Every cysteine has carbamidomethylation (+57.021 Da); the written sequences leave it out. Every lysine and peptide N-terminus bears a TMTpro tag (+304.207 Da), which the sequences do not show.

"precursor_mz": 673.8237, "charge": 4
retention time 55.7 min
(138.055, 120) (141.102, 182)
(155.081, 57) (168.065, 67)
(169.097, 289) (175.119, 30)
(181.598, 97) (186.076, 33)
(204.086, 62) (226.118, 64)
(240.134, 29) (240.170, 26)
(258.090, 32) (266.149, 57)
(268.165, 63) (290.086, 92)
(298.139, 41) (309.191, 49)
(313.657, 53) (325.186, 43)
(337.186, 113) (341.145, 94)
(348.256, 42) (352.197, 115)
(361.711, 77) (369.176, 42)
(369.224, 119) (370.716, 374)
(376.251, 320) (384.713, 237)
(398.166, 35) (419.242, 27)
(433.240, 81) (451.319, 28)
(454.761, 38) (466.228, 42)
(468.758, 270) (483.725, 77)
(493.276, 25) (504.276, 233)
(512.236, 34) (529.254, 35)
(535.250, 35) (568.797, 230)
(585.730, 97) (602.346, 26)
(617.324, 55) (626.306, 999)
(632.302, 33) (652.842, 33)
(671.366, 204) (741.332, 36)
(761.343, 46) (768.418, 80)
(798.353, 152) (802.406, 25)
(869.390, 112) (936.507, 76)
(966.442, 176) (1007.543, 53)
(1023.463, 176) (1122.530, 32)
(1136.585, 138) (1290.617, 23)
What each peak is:
internal-PA-CO	141.102
internal-GP	155.081
internal-PA	169.097
y1+	175.119
internal-GPA	226.118
internal-PAA	240.134
internal-PC	258.090
internal-PPA	266.149
internal-PAV	268.165
internal-AEP	298.139
y5++	313.657
internal-PAVG	325.186
internal-PPAA	337.186
internal-PAGD	341.145
a1+	348.256
y3-NH3+	352.197
internal-PAAE	369.176
y3+	369.224
b1+	376.251
internal-PPAAE	466.228
y9++	483.725
internal-PAPAVG	493.276
y10++	512.236
y4+	529.254
b3+	602.346
y5+	626.306
b4-H3PO4+	671.366
y6+	741.332
b5-H3PO4+	768.418
y7+	798.353
y8+	869.390
b7-H3PO4+	936.507
y9+	966.442
b8-H3PO4+	1007.543
y10+	1023.463
y11+	1122.530
b9-H3PO4+	1136.585
y13+	1290.617
Best candidate: APES[+79.9663]PPAAEPAPAVGPAGDPCPPR
Confidence: firm, 99%
Elemental formula: C108[13C]7H180N29[15N]2O39PS | Monoisotopic mass: 2691.2689 Da | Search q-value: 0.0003 | From protein: Polymerase (RNA) II (DNA directed) polypeptide M (Polr2m, A0A3B2WBC6) | Species: Mus musculus

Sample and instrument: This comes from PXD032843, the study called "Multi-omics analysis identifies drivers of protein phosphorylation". Sample from Mus musculus. Conditions of this sample: strain: Collaborative Cross strains (mixed in multiplex); material: heart; treatment: fasted 6 hours; extract: Fe-NTA phosphopeptide enrichment; multiplexed samples: male and female mice of 58 Collaborative Cross strains plus pooled reference. Digested with trypsin. Acquired with HCD fragmentation.